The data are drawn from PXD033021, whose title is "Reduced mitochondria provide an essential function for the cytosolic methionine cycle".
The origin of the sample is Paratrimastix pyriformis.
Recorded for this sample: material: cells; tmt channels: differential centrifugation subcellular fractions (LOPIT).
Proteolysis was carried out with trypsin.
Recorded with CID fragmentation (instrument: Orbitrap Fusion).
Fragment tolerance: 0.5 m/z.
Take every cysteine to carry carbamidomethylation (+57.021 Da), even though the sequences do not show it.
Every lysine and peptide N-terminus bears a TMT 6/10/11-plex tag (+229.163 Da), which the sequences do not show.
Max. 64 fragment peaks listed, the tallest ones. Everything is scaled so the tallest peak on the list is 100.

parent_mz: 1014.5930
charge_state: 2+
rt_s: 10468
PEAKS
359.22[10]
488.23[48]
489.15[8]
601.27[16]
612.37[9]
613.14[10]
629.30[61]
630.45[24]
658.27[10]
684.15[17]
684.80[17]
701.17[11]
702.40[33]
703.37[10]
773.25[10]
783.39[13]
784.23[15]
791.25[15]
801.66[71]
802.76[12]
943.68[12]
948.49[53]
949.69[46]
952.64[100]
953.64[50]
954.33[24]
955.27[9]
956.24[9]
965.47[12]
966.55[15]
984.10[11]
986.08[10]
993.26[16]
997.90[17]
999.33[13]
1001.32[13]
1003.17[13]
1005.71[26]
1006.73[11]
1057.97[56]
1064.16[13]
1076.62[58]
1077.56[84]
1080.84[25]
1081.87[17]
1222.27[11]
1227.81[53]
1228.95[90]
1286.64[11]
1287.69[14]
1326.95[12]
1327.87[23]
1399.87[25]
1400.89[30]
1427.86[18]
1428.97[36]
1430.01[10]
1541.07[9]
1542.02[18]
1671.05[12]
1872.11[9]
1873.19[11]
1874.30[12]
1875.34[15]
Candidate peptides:
- EELTVFQPLIPLMLR (confidence 0.99)
Modifications: only the fixed ones; Calculated mass: 2027.1692 Da; Precursor error: +1.1 ppm; Explained intensity: 50%; Cleavages seen: 9 of 14; Taxon: Paratrimastix pyriformis; Neutral mass: 2027.171 Da; Order taken from the database: P8-L9, P11-R15
Fragment matches:
b1: 359.22
b2: 488.23
b2+i: 489.15
b3: 601.27
y5-NH3: 612.37
y5: 629.30
y5+i: 630.45
b4: 702.40
b4+i: 703.37
b5-H2O: 783.39
b5: 801.66
b5+i: 802.76
b6: 948.49
y8: 952.64
y8+i: 953.64
precursor-H2O²⁺: 1005.71
b7: 1076.62
y9: 1080.84
y9+i: 1081.87
y10: 1227.81
b9: 1286.64
y11: 1326.95
b10: 1399.87
y12: 1427.86
y13: 1541.07